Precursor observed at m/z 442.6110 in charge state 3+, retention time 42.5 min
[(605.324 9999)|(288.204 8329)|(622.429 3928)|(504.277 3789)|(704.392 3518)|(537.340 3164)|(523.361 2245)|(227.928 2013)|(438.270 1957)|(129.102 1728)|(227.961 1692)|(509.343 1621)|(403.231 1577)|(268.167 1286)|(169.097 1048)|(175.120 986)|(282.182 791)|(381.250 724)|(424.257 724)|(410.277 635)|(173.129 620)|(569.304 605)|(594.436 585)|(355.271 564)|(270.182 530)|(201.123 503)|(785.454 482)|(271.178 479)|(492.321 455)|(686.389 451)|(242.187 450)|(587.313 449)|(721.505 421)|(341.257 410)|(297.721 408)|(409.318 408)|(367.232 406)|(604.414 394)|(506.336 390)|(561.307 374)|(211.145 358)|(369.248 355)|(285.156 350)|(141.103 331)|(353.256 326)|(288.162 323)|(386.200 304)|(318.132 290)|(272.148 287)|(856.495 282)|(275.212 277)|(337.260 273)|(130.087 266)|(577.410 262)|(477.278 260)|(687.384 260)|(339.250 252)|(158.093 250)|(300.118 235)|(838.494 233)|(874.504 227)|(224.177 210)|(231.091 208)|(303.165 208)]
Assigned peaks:
y1: 175.120
y2: 288.204
y3: 403.231
y4: 504.277
y5: 605.324
y5++: 303.165
y6: 704.392
y8: 874.504
b2: 242.187
b3: 355.271
b5: 523.361
b6: 622.429
b7: 721.505
y1-NH3: 158.093
y2-NH3: 271.178
y3-NH3: 386.200
y5-H2O: 587.313
y6-H2O: 686.389
y7-H2O: 785.454
y8-H2O: 856.495
y9-H2O++: 477.278
b2-H2O: 224.177
b3-H2O: 337.260
b5-NH3: 506.336
b6-H2O: 604.414
a6: 594.436
PA-CO internal: 141.103
PA internal: 169.097
VT-CO internal: 173.129
VT internal: 201.123
LP internal: 211.145
PAV internal: 268.167
AVV internal: 270.182
LPA internal: 282.182
TTD-H2O internal: 300.118
TTD internal: 318.132
PAVV internal: 367.232
LPAV internal: 381.250
KLPA internal: 410.277
Peptide candidates:
1. LKLPAVVTTDLR - almost certain, 99%
Mods: none; Mass error: +2.5 ppm; Explained intensity: 72%; Bond coverage: 10 of 11; Observed mass: 1324.811 Da; Order not fixed by the main ion series: L1-K2

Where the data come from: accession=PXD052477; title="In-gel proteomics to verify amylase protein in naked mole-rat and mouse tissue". Species in the dataset: Mus musculus and Heterocephalus glaber. Tissue homogenized in RIPA, SDS-PAGE, gel bands (22-65 kDa) excised, reduced, alkylated, trypsin digested, StageTip cleanup; nanoLC C18 on Orbitrap Exploris 480 with FAIMS (-40/-60 V), DDA top 12. Conditions of this sample: extract: in-gel tryptic digest. The digesting enzyme was trypsin. Instrument: Orbitrap Exploris 480, HCD.